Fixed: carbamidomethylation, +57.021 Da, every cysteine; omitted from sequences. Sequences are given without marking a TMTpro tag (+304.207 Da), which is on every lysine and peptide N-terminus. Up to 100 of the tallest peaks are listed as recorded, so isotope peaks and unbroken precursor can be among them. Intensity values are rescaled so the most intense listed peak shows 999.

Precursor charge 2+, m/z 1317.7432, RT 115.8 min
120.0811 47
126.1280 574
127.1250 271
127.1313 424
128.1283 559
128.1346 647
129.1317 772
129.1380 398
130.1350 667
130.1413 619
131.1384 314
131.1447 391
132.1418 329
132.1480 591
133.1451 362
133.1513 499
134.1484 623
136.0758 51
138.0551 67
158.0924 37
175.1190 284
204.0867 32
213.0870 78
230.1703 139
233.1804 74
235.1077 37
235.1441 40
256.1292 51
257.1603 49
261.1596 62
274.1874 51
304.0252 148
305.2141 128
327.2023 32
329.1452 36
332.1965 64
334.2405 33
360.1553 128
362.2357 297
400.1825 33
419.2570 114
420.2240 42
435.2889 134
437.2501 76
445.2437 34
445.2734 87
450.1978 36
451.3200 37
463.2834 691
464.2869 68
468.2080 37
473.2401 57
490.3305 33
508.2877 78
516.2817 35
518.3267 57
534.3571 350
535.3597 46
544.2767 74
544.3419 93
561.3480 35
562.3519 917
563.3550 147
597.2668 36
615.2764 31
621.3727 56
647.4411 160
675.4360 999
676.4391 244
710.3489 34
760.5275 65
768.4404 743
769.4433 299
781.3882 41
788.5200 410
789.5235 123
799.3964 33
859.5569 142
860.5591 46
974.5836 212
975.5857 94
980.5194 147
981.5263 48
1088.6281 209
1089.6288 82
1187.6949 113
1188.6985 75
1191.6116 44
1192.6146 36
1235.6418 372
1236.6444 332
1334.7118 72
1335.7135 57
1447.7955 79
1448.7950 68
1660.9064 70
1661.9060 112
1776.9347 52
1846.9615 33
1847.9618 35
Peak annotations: 175.1190 y1 +R, 274.1874 y2 +V, 437.2501 y3 +Y, 508.2877 y4 +A, 621.3727 y5 +L, 768.4404 y6 +F, 980.5194 y8 +PD, 1235.6418 y11 +PGT, 1334.7118 y12 +V, 1447.7955 y13 +I, 1660.9064 y15 +NV, 1846.9615 y17 +AD, 362.2357 b1 +G, 463.2834 b2 +T, 562.3519 b3 +V, 675.4360 b4 +L, 788.5200 b5 +L, 859.5569 b6 +A, 974.5836 b7 +D, 1088.6281 b8 +N, 1187.6949 b9 +V, 158.0924 y1-NH3, 257.1603 y2-NH3, 420.2240 y3-NH3, 445.2734 b2-H2O, 544.3419 b3-H2O, 334.2405 a1, 435.2889 a2, 534.3571 a3, 647.4411 a4, 760.5275 a5, 213.0870 int. PD, 235.1077 int. AY, 256.1292 int. PGT, 261.1596 int. FL, 327.2023 int. NVI, 329.1452 int. DNV, 332.1965 int. FLA, 360.1553 int. PDF, 400.1825 int. ADNV, 468.2080 int. PGTPD, 473.2401 int. PDFL, 544.2767 int. PDFLA, 615.2764 int. PGTPDF, 120.0811 F immonium, 136.0758 Y immonium, 305.2141 cleaved tag, 126.1280 reporter ion, 127.1250 reporter ion, 127.1313 reporter ion, 128.1283 reporter ion, 128.1346 reporter ion, 129.1317 reporter ion, 129.1380 reporter ion, 130.1350 reporter ion, 130.1413 reporter ion, 131.1384 reporter ion, 131.1447 reporter ion, 132.1418 reporter ion, 132.1480 reporter ion, 133.1451 reporter ion, 133.1513 reporter ion, 134.1484 reporter ion, 464.2869 b2 isotope, 535.3597 a3 isotope, 563.3550 b3 isotope, 676.4391 b4 isotope, 769.4433 y6 isotope, 789.5235 b5 isotope, 860.5591 b6 isotope, 975.5857 b7 isotope, 981.5263 y8 isotope, 1089.6288 b8 isotope, 1188.6985 b9 isotope, 1236.6444 y11 isotope, 1335.7135 y12 isotope, 1448.7950 y13 isotope, 1661.9060 y15 isotope, 1847.9618 y17 isotope
Call: GTVLLADNVIVPGTPDFLAYVR
Estimated probability: 99%
Monoisotopic mass: 2633.4753 Da | Mass error: -1.3 ppm | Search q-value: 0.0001 | Protein's organism: Rattus norvegicus | Measured neutral mass: 2633.472 Da | Stretches of unproven order: P12-T14, P15-D16

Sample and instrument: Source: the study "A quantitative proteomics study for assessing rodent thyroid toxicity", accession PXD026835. The sample material stems from Rattus norvegicus. Experimental condition: strain: Wistar (RjHan:WI), male; material: liver; fraction: 2. Protease for the digest: trypsin. Instrument: Q Exactive HF, HCD.